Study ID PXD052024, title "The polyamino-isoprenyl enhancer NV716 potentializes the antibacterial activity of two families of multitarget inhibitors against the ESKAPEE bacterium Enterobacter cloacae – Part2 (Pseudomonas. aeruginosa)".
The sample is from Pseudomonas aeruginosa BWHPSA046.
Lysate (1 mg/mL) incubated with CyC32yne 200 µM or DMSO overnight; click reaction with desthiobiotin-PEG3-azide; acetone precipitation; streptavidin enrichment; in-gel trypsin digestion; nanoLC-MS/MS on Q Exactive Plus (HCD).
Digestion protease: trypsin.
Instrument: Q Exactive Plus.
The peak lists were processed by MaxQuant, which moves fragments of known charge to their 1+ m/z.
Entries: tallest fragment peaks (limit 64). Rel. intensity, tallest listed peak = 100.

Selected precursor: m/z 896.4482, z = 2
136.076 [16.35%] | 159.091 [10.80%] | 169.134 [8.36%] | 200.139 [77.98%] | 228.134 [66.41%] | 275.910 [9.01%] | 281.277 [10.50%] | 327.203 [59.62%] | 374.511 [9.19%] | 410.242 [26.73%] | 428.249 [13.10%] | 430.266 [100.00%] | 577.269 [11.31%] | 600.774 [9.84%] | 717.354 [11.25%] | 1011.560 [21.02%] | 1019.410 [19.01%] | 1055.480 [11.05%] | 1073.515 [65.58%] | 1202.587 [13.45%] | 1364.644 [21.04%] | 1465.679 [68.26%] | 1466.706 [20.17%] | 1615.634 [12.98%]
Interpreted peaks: y4+ 430.266 | y10+ 1073.515 | y12+ +YQ 1364.644 | y13+ +T 1465.679 | b2+ +NL 228.134 | b3+ +V 327.203 | b4+ +T 428.249 | b4-H2O+ 410.242 | a2+ 200.139 | immonium Y 136.076
Peptide: NLVTYQTD(cam)ANGQPVSK
Certainty: 0.35
Next best: anything else, probability 0.65
Measured neutral mass: 1790.882 Da